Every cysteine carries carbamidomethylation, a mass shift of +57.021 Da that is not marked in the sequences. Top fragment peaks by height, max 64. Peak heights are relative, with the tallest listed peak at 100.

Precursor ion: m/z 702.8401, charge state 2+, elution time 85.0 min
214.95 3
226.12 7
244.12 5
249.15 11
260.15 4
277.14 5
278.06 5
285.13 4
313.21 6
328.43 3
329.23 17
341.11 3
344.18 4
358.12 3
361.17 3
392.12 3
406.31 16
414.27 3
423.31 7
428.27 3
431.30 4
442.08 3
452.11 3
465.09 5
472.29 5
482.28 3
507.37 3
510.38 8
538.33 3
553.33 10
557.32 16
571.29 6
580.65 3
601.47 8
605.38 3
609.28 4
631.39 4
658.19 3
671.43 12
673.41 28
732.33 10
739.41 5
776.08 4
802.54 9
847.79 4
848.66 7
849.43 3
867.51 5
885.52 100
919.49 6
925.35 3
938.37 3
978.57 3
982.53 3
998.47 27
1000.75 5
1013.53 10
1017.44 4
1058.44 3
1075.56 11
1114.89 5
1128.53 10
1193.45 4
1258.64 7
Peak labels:
423.31	y3
510.38	y4
673.41	y5
885.52	y7
1013.53	y8
507.37	y8++
277.14	b2
392.12	b3
732.33	b6
982.53	b8
1258.64	b10
406.31	y3-NH3
249.15	a2
1128.53	y9 or b9-NH3
Best match: FEDKPDYSYLK (99%)
Mods: none; Calculated monoisotopic mass: 1403.6609 Da; Bonds covered: 7 of 10; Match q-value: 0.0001; Measured neutral mass: 1403.666 Da

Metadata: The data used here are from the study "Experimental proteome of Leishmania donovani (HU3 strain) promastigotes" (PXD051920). Sample from Leishmania donovani. Experimental condition: strain: HU3; material: promastigote cells; time: mid-logarithmic growth phase; medium: RPMI with 10% fetal bovine serum and hemin. Cleaved with trypsin. Mass spectrometer used: LTQ Orbitrap Velos. The fragment scans are low resolution (about ±0.5 m/z).